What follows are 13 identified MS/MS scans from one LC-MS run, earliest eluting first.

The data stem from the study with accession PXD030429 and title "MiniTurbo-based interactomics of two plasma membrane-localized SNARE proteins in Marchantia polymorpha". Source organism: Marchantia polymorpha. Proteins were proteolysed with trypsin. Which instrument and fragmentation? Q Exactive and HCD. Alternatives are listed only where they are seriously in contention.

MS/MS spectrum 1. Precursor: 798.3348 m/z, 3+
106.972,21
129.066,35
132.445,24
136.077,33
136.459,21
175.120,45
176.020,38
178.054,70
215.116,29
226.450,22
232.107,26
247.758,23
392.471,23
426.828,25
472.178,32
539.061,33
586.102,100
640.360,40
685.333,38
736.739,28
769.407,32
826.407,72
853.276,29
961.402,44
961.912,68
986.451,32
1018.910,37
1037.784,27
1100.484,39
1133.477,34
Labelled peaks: 175.120: y1+ +R; 640.360: y6+; 769.407: y7+ +E; 826.407: y8+ +G; 986.451: y9+ +C[+57.0215]; 1100.484: y10+ +N; 961.402: y17++; 1018.910: y18++ +D; 129.066: b2+ +AG; 472.178: b7+; 136.077: imm(Y); 961.912: y17++ isotope
Assignment: AGGGGGDGGNRNC[+57.0215]YNC[+57.0215]GESGHLAR
ID confidence: 0.90
Runners-up: none found

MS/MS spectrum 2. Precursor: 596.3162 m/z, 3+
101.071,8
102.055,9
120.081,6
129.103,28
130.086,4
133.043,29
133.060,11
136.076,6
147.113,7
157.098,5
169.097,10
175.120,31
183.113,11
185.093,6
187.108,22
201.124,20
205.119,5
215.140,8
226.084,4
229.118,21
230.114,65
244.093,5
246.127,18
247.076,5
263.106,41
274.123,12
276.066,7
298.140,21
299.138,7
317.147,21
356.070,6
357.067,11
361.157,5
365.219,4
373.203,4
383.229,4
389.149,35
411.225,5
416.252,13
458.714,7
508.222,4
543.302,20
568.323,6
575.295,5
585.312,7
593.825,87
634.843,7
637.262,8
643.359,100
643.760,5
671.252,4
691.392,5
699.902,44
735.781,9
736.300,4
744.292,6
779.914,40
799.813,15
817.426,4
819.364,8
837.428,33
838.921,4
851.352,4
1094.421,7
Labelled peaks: 175.120: y1+ +R; 543.302: y10++; 593.825: y11++ +T; 643.359: y12++ +V; 699.902: y13++ +L; 779.914: y14++ +C[+57.0215]; 837.428: y15++ +D; 229.118: b2+ +LD; 389.149: b3+ +C[+57.0215]; 585.312: y11-NH3++; 634.843: y12-NH3++; 691.392: y13-NH3++; 201.124: a2+; 361.157: a3+; 246.127: int. C[+57.0215]L-CO; 274.123: int. C[+57.0215]L; 276.066: int. DC[+57.0215]; 101.071: imm(Q); 133.043: imm(C(cam))
Assignment: LDC[+57.0215]LVTGNRGQGNVKR
ID confidence: 0.90
Runners-up: none found

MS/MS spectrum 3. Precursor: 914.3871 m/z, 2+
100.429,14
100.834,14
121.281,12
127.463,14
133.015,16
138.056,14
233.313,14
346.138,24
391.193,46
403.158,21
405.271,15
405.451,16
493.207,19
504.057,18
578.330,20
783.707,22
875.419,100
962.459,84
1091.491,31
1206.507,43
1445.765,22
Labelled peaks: 391.193: y3+ +SER; 875.419: y8+; 962.459: y9+ +S; 1091.491: y10+ +E; 1206.507: y11+ +D; 346.138: b4+; 493.207: b5+ +F
Assignment: SSGNFEDESPNSSVSER
ID confidence: 0.90
Runners-up: none found

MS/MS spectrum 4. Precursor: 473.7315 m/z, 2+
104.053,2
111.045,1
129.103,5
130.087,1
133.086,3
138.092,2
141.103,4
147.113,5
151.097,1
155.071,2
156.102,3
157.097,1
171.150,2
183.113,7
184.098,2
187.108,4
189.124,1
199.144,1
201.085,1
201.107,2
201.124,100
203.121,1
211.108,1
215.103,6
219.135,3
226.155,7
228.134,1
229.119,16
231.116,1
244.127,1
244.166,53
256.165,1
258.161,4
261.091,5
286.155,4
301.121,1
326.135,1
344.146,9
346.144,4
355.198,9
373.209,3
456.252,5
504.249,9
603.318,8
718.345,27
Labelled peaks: 147.113: y1+ +K; 244.166: y2+ +P; 373.209: y3+ +E; 504.249: y4+ +M; 603.318: y5+ +V; 718.345: y6+ +D; 229.119: b2+ +DL; 344.146: b3+ +D; 129.103: y1-H2O+; 130.087: y1-NH3+; 226.155: y2-H2O+; 355.198: y3-H2O+; 211.108: b2-H2O+; 326.135: b3-H2O+; 201.124: a2+; 187.108: int. DV-CO; 203.121: int. VM-CO; 215.103: int. DV; 231.116: int. VM; 261.091: int. ME; 346.144: int. DVM; 104.053: imm(M)
Assignment: DLDVMEPK
ID confidence: 0.99
Runners-up: none found

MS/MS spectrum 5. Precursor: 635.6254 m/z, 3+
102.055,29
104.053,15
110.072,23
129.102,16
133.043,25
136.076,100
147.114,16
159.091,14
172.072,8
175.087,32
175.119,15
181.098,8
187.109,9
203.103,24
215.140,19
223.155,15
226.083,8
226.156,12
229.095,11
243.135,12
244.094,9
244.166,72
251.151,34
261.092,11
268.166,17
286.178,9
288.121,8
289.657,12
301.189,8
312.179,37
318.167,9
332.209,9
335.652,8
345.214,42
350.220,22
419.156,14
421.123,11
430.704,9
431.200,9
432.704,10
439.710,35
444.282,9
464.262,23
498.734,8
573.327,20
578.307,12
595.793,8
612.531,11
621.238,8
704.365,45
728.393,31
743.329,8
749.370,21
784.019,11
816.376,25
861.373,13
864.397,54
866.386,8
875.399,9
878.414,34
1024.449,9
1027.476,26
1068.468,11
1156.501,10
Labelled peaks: 147.114: y1+ +K; 244.166: y2+ +P; 345.214: y3+ +T; 444.282: y4+ +V; 573.327: y5+ +E; 704.365: y6+ +M; 864.397: y7+ +C[+57.0215]; 432.704: y7++; 1156.501: y9+ +EY; 251.151: b2+ +HL; 350.220: b3+ +V; 464.262: b4+ +N; 578.307: b5+ +N; 289.657: b5++; 318.167: b6++ +G; 749.370: b7+ +N; 878.414: b8+ +E; 439.710: b8++; 129.102: y1-H2O+; 226.156: y2-H2O+; 875.399: y15-H2O++; 332.209: b3-H2O+; 430.704: b8-H2O++; 431.200: b8-NH3++; 1024.449: b9-NH3+; 223.155: a2+; 172.072: int. NG; 226.083: int. NE-H2O; 229.095: int. NN; 244.094: int. NE; 261.092: int. ME; 421.123: int. C[+57.0215]ME; 102.055: imm(E); 104.053: imm(M); 110.072: imm(H); 133.043: imm(C(cam)); 136.076: imm(Y)
Assignment: HLVNNGNEYC[+57.0215]MEVTPK
ID confidence: 0.99
Runners-up: none found

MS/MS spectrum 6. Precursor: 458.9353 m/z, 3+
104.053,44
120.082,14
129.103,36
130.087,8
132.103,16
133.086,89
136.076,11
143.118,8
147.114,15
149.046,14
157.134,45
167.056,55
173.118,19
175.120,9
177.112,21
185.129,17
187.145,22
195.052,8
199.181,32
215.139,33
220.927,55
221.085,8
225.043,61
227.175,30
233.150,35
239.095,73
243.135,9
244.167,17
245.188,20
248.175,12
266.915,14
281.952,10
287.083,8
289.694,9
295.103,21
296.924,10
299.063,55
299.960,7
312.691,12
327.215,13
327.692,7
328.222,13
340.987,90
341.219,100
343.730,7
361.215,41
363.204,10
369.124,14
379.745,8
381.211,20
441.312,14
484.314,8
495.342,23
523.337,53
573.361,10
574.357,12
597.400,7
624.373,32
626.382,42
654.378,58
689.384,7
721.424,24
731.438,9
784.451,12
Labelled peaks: 147.114: y1+ +K; 244.167: y2+ +P; 341.219: y3+ +P; 624.373: y6+ +PSV; 312.691: y6++; 721.424: y7+ +P; 361.215: y7++; 327.215: b3+ +GLR; 523.337: b5+ +PV; 654.378: b6+ +M; 327.692: b6++; 129.103: y1-H2O+; 130.087: y1-NH3+; 143.118: a2+; 495.342: a5+; 626.382: a6+; 381.211: int. PPSV; 104.053: imm(M)
Assignment: GLRPVMPPSVPPK
ID confidence: 0.99
Runners-up: none found

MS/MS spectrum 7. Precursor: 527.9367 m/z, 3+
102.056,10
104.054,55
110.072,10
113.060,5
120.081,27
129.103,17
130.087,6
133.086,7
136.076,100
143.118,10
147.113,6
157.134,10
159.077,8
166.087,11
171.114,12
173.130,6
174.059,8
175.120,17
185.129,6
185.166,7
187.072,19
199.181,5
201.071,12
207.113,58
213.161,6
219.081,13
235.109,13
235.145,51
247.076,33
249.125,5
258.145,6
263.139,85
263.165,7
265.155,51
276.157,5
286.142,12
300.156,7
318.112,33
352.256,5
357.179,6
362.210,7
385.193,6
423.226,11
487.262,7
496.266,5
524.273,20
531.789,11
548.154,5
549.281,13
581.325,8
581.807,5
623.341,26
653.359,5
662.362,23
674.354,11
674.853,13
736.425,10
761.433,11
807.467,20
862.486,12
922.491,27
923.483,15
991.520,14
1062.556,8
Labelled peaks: 175.120: y1+ +R; 549.281: y4+ +MKD; 662.362: y5+ +I; 761.433: y6+ +V; 862.486: y7+ +T; 991.520: y8+ +E; 496.266: y8++; 1062.556: y9+ +A; 531.789: y9++; 581.325: y10++ +V; 674.354: y12++ +GE; 235.109: b2+ +AY; 423.226: y7-NH3++; 487.262: y8-H2O++; 207.113: a2+; 286.142: int. GEV; 300.156: int. EVA; 357.179: int. GEVA; 102.056: imm(E); 104.054: imm(M); 136.076: imm(Y); 674.853: y12++ isotope
Assignment: AYGEVAETVIMKDR
ID confidence: 0.99
Runners-up: none found

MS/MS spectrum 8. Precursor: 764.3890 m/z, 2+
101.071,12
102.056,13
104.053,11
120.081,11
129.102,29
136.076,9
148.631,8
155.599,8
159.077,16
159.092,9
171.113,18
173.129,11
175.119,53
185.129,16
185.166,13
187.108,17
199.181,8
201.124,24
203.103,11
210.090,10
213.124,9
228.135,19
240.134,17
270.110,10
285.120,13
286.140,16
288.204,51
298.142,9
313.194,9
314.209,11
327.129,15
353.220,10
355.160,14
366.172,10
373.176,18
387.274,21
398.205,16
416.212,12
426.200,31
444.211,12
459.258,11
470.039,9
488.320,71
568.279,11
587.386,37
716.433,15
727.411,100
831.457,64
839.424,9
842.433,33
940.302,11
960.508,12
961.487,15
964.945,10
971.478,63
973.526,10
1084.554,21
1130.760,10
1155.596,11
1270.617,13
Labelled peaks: 175.119: y1+ +R; 727.411: y6+; 842.433: y7+ +D; 971.478: y8+ +E; 1084.554: y9+ +I; 1155.596: y10+ +A; 1270.617: y11+ +D; 159.077: b2+ +AS; 373.176: b4+ +VD; 444.211: b5+ +A; 240.134: b3-H2O+; 355.160: b4-H2O+; 426.200: b5-H2O+; 416.212: a5+; 286.140: int. VDA; 101.071: imm(Q); 102.056: imm(E)
Assignment: ASVDAIEDPVEQVR
ID confidence: 0.99
Runners-up: none found

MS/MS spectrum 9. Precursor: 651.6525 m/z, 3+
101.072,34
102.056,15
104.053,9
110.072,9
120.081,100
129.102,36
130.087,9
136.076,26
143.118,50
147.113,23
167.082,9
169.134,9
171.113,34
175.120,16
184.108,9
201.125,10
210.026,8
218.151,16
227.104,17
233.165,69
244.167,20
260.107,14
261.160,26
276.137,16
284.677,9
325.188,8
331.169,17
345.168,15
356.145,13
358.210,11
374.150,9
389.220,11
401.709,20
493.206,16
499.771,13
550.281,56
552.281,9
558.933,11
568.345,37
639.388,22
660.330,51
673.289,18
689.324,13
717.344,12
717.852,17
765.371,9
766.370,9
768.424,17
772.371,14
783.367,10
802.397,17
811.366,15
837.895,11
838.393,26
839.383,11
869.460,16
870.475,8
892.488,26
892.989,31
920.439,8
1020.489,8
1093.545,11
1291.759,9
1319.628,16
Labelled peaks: 147.113: y1+ +K; 218.151: y2+ +A; 1093.545: y9+; 1319.628: y11+ +PE; 660.330: y11++; 717.344: y12++ +N; 920.439: y15++ +FQM; 261.160: b2+ +LF; 389.220: b3+ +Q; 129.102: y1-H2O+; 130.087: y1-NH3+; 201.125: y2-NH3+; 837.895: y14-H2O++; 838.393: y14-NH3++; 233.165: a2+; 356.145: int. PEE; 374.150: int. QMN; 101.072: imm(Q); 102.056: imm(E); 104.053: imm(M); 120.081: imm(F); 717.852: y12++ isotope
Assignment: LFQMNPEEDNEKFLAK
ID confidence: 0.99
Runners-up: none found
Probably mixed in: VAPEEHPVLLTEAPLNPK (3+), giving 171.113: b2+; 244.167: y2+; 358.210: y3+; 568.345: y5+; 768.424: y7+; 1291.759: y12+

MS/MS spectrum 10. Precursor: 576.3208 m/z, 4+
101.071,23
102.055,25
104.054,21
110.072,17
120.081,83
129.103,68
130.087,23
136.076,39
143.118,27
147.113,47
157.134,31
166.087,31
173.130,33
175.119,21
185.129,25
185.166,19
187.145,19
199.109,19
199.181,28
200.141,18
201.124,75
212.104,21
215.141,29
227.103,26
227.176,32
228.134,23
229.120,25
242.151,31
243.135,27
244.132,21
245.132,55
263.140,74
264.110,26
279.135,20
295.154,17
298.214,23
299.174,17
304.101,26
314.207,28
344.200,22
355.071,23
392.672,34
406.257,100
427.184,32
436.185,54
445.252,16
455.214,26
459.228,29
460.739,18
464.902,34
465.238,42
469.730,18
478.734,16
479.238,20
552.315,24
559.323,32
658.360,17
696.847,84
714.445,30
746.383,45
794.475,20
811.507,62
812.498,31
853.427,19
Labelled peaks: 147.113: y1+ +K; 714.445: y6+; 811.507: y7+ +P; 406.257: y7++; 244.132: b2+ +KD; 696.847: b12++; 464.902: b12+++; 746.383: b13++ +V; 129.103: y1-H2O+; 130.087: y1-NH3+; 794.475: y7-NH3+; 227.103: b2-NH3+; 460.739: b8-H2O++; 455.214: int. PEID; 552.315: int. PNLQV; 101.071: imm(Q); 102.055: imm(E); 110.072: imm(H); 120.081: imm(F); 465.238: b12+++ isotope
Assignment: KDFNAPKHPEIDVPNLQVIK
ID confidence: 0.90
Runners-up: none found

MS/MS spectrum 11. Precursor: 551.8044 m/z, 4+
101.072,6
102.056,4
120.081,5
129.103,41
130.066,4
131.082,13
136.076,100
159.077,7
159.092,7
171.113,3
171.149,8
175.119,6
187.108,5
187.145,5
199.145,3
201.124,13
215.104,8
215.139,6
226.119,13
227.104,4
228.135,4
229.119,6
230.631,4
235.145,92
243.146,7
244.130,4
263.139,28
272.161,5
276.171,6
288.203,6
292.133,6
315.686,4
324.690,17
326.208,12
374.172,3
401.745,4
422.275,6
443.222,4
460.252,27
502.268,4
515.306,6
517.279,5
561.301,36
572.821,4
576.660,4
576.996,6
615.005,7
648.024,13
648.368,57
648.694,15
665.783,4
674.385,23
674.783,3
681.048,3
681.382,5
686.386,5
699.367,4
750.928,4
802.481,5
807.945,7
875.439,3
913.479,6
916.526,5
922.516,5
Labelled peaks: 175.119: y1+ +R; 276.171: y2+ +T; 460.252: y4+ +PS; 230.631: y4++; 561.301: y5+ +T; 674.385: y6+ +I; 802.481: y7+ +K; 401.745: y7++; 916.526: y8+ +N; 515.306: y9++ +I; 572.821: y10++ +D; 686.386: y12++ +NI; 807.945: y14++ +DK; 576.660: y15+++ +I; 615.005: y16+++ +D; 648.024: y17+++ +V; 681.048: y18+++ +V; 263.139: b2+ +YV; 443.222: y4-NH3+; 913.479: y16-NH3++; 235.145: a2+; 171.149: int. VV-CO; 187.108: int. VD-CO; 187.145: int. IT-CO; 199.145: int. VV; 201.124: int. DI-CO; 215.104: int. VD; 215.139: int. IT; 228.135: int. NI; 229.119: int. DI; 243.146: int. KN; 244.130: int. DK; 136.076: imm(Y); 576.996: y15+++ isotope; 681.382: y18+++ isotope
Assignment: YVVDIDKNIDINKITPSTR
ID confidence: 0.99
Runners-up: none found

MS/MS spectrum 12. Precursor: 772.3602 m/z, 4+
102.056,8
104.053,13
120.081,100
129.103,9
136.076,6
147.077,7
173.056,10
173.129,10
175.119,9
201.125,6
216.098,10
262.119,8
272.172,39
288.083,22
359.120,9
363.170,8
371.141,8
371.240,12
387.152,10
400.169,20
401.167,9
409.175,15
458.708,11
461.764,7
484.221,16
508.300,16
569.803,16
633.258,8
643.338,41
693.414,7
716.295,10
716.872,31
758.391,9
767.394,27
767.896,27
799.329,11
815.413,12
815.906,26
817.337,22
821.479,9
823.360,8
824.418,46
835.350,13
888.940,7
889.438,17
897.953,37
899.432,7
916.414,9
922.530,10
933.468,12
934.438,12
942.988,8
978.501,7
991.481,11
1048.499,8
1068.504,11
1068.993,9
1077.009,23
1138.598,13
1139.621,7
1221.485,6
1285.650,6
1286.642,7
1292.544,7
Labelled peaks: 175.119: y1+ +R; 272.172: y2+ +P; 371.240: y3+ +V; 508.300: y4+ +H; 693.414: y6+ +GK; 821.479: y8+ +GA; 922.530: y9+ +T; 461.764: y9++; 1138.598: y11+ +SE; 569.803: y11++; 643.338: y12++ +F; 716.872: y13++ +F; 767.394: y14++ +T; 824.418: y15++ +N; 897.953: y16++ +F; 933.468: y17++ +A; 1048.499: y19++ +DD; 1077.009: y20++ +G; 633.258: b6+; 835.350: b8+ +TT; 1221.485: b12+; 1292.544: b13+ +A; 758.391: y14-H2O++; 815.413: y15-H2O++; 815.906: y15-NH3++; 888.940: y16-H2O++; 889.438: y16-NH3++; 1068.504: y20-NH3++; 716.295: b7-H2O+; 817.337: b8-H2O+; 916.414: b9-H2O+; 173.056: int. GD; 173.129: int. TV-CO; 201.125: int. TV; 216.098: int. NT; 262.119: int. FN; 288.083: int. GDD; 359.120: int. GDDA; 363.170: int. FNT; 387.152: int. VGDD; 401.167: int. PSDT; 102.056: imm(E); 104.053: imm(M); 120.081: imm(F); 767.896: y14++ isotope
Assignment: MPSDTTTTVGDDAFNTFFSETGAGKHVPR
ID confidence: 0.99
Runners-up: none found

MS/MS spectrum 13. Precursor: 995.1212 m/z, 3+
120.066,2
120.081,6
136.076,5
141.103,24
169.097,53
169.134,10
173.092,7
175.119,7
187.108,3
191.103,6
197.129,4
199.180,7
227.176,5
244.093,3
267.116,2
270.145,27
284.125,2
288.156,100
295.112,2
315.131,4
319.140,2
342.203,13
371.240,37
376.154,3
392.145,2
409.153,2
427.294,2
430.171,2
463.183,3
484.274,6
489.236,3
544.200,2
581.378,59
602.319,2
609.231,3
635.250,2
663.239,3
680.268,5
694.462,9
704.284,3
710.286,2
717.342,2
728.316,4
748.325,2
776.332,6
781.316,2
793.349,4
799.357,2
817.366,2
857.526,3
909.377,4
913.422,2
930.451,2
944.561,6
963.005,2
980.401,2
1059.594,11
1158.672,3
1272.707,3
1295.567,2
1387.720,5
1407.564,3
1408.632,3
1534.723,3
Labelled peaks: 120.066: y1+ +T; 191.103: y2+ +A; 288.156: y3+ +P; 484.274: y5+ +PV; 295.112: b2+ +YM; 409.153: b3+ +N; 609.231: b5+ +EA; 680.268: b6+ +A; 793.349: b7+ +L; 1407.564: b14+; 173.092: y2-H2O+; 270.145: y3-H2O+; 663.239: b6-NH3+; 776.332: b7-NH3+; 267.116: a2+; 244.093: int. GDA; 284.125: int. DAP; 315.131: int. NEA; 319.140: int. GNF; 392.145: int. FED; 463.183: int. FEDA; 120.081: imm(F); 136.076: imm(Y)
Assignment: YMNEAALGDANADAIAQGNFFEDAPVPAT
ID confidence: 0.90
Runners-up: none found
Probably mixed in: ILDLM[+15.9949]DNVDSYIPIPVR (2+), giving 175.119: y1+; 227.176: b2+; 342.203: b3+; 371.240: y3+; 581.378: y5+; 602.319: b5+; 694.462: y6+; 717.342: b6+; 857.526: y7+; 930.451: b8+; 1387.720: y12+